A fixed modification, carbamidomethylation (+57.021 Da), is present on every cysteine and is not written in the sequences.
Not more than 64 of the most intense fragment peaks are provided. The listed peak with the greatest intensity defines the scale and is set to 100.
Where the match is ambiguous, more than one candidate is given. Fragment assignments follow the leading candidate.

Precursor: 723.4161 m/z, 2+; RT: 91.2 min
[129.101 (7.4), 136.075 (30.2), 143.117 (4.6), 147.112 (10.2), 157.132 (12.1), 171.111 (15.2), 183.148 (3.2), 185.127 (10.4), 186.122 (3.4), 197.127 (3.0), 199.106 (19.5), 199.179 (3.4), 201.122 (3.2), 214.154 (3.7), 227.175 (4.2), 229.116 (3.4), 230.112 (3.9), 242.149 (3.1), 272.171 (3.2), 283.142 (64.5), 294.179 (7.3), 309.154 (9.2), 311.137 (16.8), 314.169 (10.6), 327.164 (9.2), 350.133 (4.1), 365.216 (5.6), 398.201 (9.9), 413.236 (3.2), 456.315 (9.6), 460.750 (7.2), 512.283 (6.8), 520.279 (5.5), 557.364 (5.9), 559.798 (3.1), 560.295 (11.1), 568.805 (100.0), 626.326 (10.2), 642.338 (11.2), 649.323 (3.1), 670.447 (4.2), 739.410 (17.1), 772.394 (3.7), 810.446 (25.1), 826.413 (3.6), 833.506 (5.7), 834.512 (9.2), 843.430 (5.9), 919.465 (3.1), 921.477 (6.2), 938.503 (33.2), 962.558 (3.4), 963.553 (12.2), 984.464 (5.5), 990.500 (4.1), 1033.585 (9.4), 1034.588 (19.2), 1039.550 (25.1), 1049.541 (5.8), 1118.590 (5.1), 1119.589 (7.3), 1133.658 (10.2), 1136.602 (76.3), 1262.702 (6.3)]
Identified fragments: 136.075 (imm(Y)), 157.132 (a2+), 314.169 (b3+), 185.127 (b2+), 147.112 (y1+), 456.315 (y4+), 1033.585 (y9+), 129.101 (y1-H2O+), 557.364 (y5+), 833.506 (y7+), 670.447 (y6+), 990.500 (b9+), 962.558 (y8+), 413.236 (b4+)
Peptide: ALEVAEYLTPVLK
Estimated confidence: 99%
Close rivals: n/a
Monoisotopic mass: 1444.8177 Da
Mass error: -0.1 ppm
From protein: Ubiquitin-like-conjugating enzyme ATG3 (ATG3, Q9NT62)
Protein's organism: Homo sapiens
Order taken from the database: A1-L2, P10-L12

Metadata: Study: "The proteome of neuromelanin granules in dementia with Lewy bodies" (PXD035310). The sample derives from Homo sapiens. Proteins were cut into peptides with trypsin. Precursors were fragmented using HCD; instrument: Orbitrap Fusion Lumos.